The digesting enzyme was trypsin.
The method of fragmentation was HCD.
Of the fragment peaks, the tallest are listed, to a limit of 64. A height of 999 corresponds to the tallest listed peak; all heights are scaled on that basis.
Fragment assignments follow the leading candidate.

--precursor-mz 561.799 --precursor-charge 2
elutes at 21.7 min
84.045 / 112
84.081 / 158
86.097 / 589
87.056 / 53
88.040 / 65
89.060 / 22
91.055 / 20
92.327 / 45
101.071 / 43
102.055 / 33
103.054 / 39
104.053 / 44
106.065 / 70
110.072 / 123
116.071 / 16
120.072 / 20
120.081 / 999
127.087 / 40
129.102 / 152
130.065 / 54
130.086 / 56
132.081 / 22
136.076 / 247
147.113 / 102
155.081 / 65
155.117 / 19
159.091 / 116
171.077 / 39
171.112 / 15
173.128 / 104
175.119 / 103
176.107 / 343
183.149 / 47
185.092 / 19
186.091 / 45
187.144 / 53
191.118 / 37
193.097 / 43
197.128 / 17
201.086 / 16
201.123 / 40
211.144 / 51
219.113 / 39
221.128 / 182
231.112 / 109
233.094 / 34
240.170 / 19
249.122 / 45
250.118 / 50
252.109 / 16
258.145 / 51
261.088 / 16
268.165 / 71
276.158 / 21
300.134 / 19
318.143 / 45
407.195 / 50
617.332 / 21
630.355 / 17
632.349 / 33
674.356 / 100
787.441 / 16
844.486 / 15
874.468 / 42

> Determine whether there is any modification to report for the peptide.
No reportable modification.

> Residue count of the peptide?
10 residues long.

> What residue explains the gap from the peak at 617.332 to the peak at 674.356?
It works out to 57.024, which fits glycine (G) (residue mass 57.021).

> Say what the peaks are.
{"147.113": "y1 +K", "276.158": "y2 +E", "407.195": "y3 +M", "617.332": "y5 +PL", "674.356": "y6 +G", "787.441": "y7 +I", "874.468": "y8 +S", "249.122": "b2 +FT", "129.102": "y1-18", "130.086": "y1-17", "258.145": "y2-18", "231.112": "b2-18", "318.143": "b3-18", "221.128": "a2", "127.087": "int(GP-28)", "155.081": "int(GP)", "171.112": "int(IG)", "173.128": "int(SI-28)", "183.149": "int(PL-28)", "201.123": "int(SI)", "211.144": "int(PL)", "233.094": "int(ME-28)", "261.088": "int(ME)", "268.165": "int(IGP)", "84.045": "immonium E-18", "84.081": "immonium K-17", "86.097": "immonium L/I", "102.055": "immonium E", "104.053": "immonium M", "120.081": "immonium F"}

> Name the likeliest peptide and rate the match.
FTSIGPLMEK
Est. probability: 0.99
Also possible: none

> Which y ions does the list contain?
y1, y2, y3, y5, y6, y7 and y8.

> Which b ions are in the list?
b2.

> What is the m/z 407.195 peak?
The peak at m/z 407.195 comes from y3, that is, the last 3 residues (MEK), charge 1+.